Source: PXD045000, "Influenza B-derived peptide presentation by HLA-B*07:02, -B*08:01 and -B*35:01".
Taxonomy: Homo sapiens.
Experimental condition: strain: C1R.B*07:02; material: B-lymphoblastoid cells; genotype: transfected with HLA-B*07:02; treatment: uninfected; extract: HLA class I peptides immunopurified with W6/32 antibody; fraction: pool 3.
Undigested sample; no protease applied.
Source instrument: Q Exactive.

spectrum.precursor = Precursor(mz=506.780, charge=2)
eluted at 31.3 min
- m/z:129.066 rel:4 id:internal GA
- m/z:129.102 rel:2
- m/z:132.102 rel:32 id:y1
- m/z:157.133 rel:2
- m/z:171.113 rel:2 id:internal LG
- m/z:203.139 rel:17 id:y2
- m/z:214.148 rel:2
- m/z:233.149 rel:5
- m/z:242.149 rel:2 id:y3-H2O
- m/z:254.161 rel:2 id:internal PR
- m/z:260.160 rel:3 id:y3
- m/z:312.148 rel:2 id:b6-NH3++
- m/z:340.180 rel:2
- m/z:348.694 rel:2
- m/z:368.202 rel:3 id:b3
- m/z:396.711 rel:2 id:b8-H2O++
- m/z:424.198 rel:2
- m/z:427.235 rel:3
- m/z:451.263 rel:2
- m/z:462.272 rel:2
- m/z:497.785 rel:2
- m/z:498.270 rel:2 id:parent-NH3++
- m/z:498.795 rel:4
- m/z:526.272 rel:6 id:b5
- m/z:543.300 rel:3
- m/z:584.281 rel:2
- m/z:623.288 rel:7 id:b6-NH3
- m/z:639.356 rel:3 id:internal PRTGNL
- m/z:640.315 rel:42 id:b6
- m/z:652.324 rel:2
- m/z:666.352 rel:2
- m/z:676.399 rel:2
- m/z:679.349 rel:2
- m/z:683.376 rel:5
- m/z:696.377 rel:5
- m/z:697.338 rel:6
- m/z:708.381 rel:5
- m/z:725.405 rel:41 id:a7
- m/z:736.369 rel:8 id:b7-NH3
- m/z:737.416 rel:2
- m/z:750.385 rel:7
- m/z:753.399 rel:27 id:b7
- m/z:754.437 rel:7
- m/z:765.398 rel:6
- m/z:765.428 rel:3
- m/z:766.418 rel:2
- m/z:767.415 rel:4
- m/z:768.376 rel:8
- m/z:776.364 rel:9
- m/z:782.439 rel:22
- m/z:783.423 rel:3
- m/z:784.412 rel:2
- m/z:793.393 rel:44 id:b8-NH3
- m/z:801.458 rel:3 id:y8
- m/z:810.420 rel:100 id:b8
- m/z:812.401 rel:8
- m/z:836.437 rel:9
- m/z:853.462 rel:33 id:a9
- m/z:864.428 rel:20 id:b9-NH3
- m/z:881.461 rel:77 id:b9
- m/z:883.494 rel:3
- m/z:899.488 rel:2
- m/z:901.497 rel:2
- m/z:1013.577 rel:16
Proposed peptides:
* NPRTGNLGAL, probability 99%
PTMs: none
Calculated monoisotopic mass: 1011.5461 Da
Share of listed intensity explained: 73%
Cleavages seen: 7 of 9
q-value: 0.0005
Observed mass: 1011.545 Da
Stretches of unproven order: N1-P2, T4-G5